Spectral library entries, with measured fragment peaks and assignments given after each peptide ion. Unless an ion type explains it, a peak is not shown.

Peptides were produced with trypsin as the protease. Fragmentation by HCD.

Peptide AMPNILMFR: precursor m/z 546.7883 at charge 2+
890.493 | 1000 <y(7)>
793.441 | 840 <y(6)>
212.104 | 756 <internal PN>
566.313 | 677 <y(4)>
175.091 | 567 <a(2)>
679.398 | 562 <y(5)>
453.229 | 436 <y(3)>
120.081 | 278 <imm F>
175.120 | 270 <y(1)>
325.188 | 243 <internal PNI>
445.750 | 210 <y(7)++>
322.188 | 133 <y(2)>
184.108 | 125 <internal PN-CO>
203.085 | 110 <b(2)>
199.181 | 102 <internal IL-CO>
776.416 | 92 <y(6)-NH3>
305.162 | 82 <y(2)-NH3>
438.272 | 75 <internal PNIL>
873.469 | 57 <y(7)-NH3>
436.203 | 47 <y(3)-NH3>
437.239 | 42 <y(7)-NH3++>
227.176 | 39 <internal IL>
158.092 | 37 <y(1)-NH3>
Confidence in the match: 99%

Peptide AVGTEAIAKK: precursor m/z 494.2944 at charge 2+
143.118 | 1000 <a(2)>
129.103 | 607 <y(1)-H2O>
817.480 | 568 <y(8)>
171.113 | 312 <b(2)>
147.113 | 274 <y(1)>
130.087 | 219 <y(1)-NH3>
346.248 | 116 <y(3)>
359.157 | 115 <internal GTEA>
659.412 | 93 <y(6)>
159.077 | 90 <internal GT>
275.208 | 88 <y(2)>
200.140 | 86 <a(3)>
131.082 | 74 <internal GT-CO>
799.470 | 74 <y(8)-H2O>
258.146 | 71 <internal VGT>
Confidence in the match: 99%

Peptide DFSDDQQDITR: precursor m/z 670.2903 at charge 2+
235.108 | 1000 <a(2)>
1077.483 | 488 <y(9)>
120.081 | 333 <imm F>
175.119 | 270 <y(1)>
875.424 | 221 <y(7)>
990.451 | 216 <y(8)>
760.397 | 192 <y(6)>
632.338 | 185 <y(5)>
263.103 | 183 <b(2)>
276.167 | 149 <y(2)>
504.279 | 141 <y(4)>
389.252 | 137 <y(3)>
743.372 | 87 <y(6)-NH3>
203.067 | 52 <internal SD>
1059.471 | 44 <y(9)-H2O>
318.094 | 39 <internal SDD>
615.313 | 38 <y(5)-NH3>
350.136 | 38 <b(3)>
1060.462 | 38 <y(9)-NH3>
158.093 | 33 <y(1)-NH3>
244.093 | 33 <internal DQ>
Confidence in the match: 99%